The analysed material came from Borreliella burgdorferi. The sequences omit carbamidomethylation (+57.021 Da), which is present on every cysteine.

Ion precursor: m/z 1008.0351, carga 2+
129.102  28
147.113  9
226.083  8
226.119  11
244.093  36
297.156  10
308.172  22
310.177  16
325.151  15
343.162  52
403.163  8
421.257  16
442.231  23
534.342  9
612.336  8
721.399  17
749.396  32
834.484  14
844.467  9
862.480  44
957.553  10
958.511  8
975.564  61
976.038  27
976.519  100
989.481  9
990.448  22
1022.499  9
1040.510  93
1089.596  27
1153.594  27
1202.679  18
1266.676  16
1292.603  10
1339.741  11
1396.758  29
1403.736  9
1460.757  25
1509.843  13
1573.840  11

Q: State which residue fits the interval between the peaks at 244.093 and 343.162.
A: The spacing comes out at 99.069. That corresponds to valine (V), residue mass 99.068.

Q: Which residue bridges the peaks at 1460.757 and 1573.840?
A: The observed gap, 113.083, agrees with the residue mass of leucine or isoleucine (L/I), 113.084.

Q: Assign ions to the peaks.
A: y1 (147.113), y2 (310.177), y10 (1040.510), y11 (1153.594), y12 (1266.676), y13 (1403.736), y14 (1460.757), y15 (1573.840), b2 (244.093), b3 (343.162), b4 (442.231), b6 (612.336), b7 (749.396), b8 (862.480), b9 (975.564), y1-H2O (129.102), y10-CH4SO (976.519), y10-H2O (1022.499), y11-CH4SO (1089.596), y12-CH4SO (1202.679), y13-CH4SO (1339.741), y14-CH4SO (1396.758), y15-CH4SO (1509.843), b2-H2O (226.083), b3-H2O (325.151), b8-H2O (844.467), b9-H2O (957.553), a7 (721.399), a8 (834.484), precursor-CH4SO^2 (976.038), internal-IGH (308.172), internal-IGHL (421.257)

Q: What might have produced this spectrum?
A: ENVVIGHLIPTGTGM(ox)GLYK
P(correct): 0.99

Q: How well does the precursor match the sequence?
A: A theoretical m/z of 1008.0352 puts the error at -0.1 ppm.